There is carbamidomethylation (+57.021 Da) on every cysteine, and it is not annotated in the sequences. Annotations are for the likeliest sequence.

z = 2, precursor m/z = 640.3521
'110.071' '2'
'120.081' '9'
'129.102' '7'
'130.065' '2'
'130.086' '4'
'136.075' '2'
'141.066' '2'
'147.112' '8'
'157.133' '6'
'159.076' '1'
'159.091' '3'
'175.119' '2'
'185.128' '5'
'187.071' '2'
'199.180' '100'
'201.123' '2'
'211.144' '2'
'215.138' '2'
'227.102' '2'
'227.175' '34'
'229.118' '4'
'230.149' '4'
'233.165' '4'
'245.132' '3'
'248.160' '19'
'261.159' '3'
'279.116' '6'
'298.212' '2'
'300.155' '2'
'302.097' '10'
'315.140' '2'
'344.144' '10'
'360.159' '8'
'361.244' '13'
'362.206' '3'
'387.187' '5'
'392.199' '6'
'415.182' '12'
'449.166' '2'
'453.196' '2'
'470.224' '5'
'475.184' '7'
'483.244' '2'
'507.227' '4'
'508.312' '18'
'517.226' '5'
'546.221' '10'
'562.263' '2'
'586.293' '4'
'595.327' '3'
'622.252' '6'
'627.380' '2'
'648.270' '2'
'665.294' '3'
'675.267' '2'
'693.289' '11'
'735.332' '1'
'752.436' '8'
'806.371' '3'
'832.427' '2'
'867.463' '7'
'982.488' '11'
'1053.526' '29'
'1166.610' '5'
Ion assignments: 147.11 y1 | 248.16 y2 | 361.24 y3 | 508.31 y4 | 752.44 y6 | 867.46 y7 | 982.49 y8 | 1053.53 y9 | 1166.61 y10 | 227.18 b2 | 298.21 b3 | 129.10 y1-H2O | 130.09 y1-NH3 | 230.15 y2-H2O | 199.18 a2 | 157.13 int. LA-CO | 159.08 int. AD-CO | 185.13 int. LA | 187.07 int. AD | 201.12 int. N[+0.9840]L-CO | 215.14 int. IT | 229.12 int. N[+0.9840]L | 233.17 int. FI-CO | 245.13 int. LM | 261.16 int. FI | 279.12 int. MF | 300.16 int. LAD | 302.10 int. ADN[+0.9840] | 344.14 int. DN[+0.9840]L | 360.16 int. N[+0.9840]LM | 362.21 int. FIT | 392.20 int. LMF | 415.18 int. LADN[+0.9840] | 475.18 int. DN[+0.9840]LM | 507.23 int. N[+0.9840]LMF | 120.08 F immonium
Best match: LLADN[+0.9840]LMFITK
Conf.: confident, 99%
Lower-ranked matches: nothing close
Calculated mass: 1278.6894 Da | Share of listed intensity explained: 81% | Cleavages seen: 9 of 10 | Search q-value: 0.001 | Observed mass: 1278.690 Da | Order not fixed by the main ion series: L6-M7

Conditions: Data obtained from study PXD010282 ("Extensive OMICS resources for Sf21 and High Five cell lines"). Organisms in this study: Spodoptera frugiperda and Trichoplusia ni. The sample: strain: Sf21; material: cells; extract: tryptic peptides, high pH reversed-phase prefractionated; method: MaxQuant Andromeda peak list, HCD FTMS. enzyme=trypsin. Note that fragments of known charge are reported as if singly charged.